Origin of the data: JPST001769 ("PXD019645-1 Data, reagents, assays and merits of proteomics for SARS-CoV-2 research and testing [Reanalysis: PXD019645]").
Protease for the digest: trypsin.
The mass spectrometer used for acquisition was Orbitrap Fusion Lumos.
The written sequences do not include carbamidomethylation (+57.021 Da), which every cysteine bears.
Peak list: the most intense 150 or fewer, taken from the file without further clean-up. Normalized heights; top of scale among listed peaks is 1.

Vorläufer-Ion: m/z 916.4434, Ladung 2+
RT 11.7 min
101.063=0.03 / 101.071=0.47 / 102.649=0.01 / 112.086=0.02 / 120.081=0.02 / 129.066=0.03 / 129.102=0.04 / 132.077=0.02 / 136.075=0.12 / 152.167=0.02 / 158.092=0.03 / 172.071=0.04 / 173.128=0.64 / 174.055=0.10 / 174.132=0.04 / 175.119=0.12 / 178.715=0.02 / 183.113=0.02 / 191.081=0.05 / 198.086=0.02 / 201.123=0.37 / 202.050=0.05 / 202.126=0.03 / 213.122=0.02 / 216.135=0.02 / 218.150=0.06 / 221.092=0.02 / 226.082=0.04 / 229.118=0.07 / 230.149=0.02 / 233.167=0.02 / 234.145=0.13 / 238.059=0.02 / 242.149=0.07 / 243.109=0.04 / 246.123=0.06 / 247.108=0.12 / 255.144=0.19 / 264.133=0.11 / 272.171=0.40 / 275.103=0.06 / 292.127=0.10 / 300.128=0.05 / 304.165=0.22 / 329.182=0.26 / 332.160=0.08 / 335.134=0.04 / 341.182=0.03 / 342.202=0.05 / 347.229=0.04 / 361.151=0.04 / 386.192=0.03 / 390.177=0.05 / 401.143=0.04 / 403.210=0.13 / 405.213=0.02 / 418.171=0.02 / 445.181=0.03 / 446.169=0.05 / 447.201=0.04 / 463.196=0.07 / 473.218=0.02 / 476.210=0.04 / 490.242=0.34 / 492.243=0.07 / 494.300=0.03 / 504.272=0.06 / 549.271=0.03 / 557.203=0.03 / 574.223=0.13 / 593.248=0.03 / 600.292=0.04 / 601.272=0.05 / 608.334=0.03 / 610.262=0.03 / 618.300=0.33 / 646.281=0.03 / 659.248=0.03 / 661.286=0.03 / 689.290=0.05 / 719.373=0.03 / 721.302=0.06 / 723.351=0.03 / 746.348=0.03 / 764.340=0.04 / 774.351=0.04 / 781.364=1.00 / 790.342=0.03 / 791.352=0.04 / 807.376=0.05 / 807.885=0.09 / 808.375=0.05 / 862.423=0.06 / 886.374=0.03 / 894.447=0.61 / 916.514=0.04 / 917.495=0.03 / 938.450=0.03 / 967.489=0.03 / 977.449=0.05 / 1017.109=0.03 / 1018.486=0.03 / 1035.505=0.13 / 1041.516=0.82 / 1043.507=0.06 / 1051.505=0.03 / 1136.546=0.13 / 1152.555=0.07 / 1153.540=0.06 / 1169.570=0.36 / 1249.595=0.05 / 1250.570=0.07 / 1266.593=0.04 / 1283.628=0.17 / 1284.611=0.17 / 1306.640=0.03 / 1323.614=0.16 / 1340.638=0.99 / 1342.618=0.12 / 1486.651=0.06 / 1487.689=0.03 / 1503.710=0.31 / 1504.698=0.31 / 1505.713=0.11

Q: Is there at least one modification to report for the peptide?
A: No, none.

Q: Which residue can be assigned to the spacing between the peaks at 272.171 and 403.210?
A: Delta = 131.039; match: methionine (M) (residue mass 131.040).

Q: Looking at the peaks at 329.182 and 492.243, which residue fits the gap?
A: The gap equals 163.061 and corresponds to tyrosine (Y), which has a residue mass of 163.063.

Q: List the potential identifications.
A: SLQYGNQFIYQSMPR, probability 0.99

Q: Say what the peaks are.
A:
  175.119 y1
  272.171 y2
  403.210 y3
  490.242 y4
  618.300 y5
  781.364 y6
  894.447 y7
  1041.516 y8
  1169.570 y9
  1283.628 y10
  1340.638 y11
  1503.710 y12
  201.123 b2
  329.182 b3
  492.243 b4
  549.271 b5
  1051.505 b9
  158.092 y1-NH3
  255.144 y2-NH3
  473.218 y4-NH3
  600.292 y5-H2O
  601.272 y5-NH3
  764.340 y6-NH3
  1152.555 y9-NH3
  1266.593 y10-NH3
  1323.614 y11-NH3
  807.376 y13-H2O++
  183.113 b2-H2O
  646.281 b6-NH3
  173.128 a2
  172.071 int. GN
  221.092 int. YG
  242.149 int. LQ
  243.109 int. NQ
  264.133 int. QY-CO
  292.127 int. QY
  300.128 int. GNQ
  335.134 int. YGN
  390.177 int. NQF
  405.213 int. LQY
  101.071 Q immonium
  112.086 R-NH3 immonium
  120.081 F immonium
  136.075 Y immonium
  174.132 a2 M+1
  202.126 b2 M+1

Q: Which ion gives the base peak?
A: Assignment for m/z 781.364: y6, i.e. the last 6 residues (YQSMPR), charge 1+.